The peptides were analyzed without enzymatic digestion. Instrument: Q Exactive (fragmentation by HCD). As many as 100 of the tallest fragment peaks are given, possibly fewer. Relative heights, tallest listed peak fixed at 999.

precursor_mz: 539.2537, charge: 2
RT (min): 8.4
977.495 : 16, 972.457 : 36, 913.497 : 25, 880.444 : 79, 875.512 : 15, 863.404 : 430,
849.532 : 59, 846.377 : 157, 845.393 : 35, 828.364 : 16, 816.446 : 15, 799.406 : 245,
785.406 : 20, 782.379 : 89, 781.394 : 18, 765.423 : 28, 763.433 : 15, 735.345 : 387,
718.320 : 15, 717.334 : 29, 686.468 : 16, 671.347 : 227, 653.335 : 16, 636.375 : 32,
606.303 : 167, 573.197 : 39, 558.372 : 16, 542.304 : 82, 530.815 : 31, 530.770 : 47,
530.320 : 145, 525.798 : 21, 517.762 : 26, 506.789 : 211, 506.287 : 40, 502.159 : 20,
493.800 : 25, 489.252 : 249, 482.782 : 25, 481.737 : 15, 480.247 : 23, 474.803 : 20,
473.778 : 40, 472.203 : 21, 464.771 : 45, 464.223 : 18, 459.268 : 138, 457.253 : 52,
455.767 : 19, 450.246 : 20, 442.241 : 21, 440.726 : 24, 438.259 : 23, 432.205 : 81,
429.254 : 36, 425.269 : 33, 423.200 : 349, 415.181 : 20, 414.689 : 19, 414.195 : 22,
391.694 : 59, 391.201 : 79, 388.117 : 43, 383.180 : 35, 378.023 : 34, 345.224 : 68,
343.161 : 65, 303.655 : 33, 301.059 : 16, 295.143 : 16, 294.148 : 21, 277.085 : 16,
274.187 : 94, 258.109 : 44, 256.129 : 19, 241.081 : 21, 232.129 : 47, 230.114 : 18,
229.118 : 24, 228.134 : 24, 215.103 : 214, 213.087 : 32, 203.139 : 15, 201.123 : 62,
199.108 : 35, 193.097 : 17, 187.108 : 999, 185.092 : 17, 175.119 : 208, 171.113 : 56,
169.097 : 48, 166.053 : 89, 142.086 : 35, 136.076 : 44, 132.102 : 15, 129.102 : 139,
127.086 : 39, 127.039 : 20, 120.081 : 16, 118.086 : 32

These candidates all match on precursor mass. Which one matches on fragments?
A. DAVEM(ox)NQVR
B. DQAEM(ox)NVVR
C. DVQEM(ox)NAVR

Choose C, DVQEM(ox)NAVR.

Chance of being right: 0.99
Fragment ions: 171.113 = int. AV | 175.119 = y1 | 187.108 = a2 | 215.103 = b2 | 228.134 = int. VQ | 230.114 = int. QE-CO | 258.109 = int. QE | 274.187 = y2 | 277.085 = int. EM(ox) | 295.143 = y5-NH3^2 | 303.655 = y5^2 | 343.161 = b3 | 345.224 = y3 | 423.200 = y7-H2O^2 | 432.205 = y7^2 | 442.241 = y4-NH3 | 459.268 = y4 | 472.203 = b4 | 481.737 = y8^2 | 542.304 = y5-CH4SO | 606.303 = y5 | 671.347 = y6-CH4SO | 717.334 = y6-H2O | 718.320 = y6-NH3 | 735.345 = y6 | 799.406 = y7-CH4SO | 845.393 = y7-H2O | 846.377 = y7-NH3 | 863.404 = y7